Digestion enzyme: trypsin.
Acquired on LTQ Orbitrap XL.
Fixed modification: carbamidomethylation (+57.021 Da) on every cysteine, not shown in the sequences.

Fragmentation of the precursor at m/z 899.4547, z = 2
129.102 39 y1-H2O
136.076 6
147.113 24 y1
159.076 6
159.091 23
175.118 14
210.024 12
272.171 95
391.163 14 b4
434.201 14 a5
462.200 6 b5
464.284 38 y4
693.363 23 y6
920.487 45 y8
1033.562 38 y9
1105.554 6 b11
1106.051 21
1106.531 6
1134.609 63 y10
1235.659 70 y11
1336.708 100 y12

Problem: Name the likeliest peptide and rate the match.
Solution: AGFN(+0.98)ATTTLNLNDFGIK
Estimated confidence: 90%

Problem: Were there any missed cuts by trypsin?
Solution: None were missed.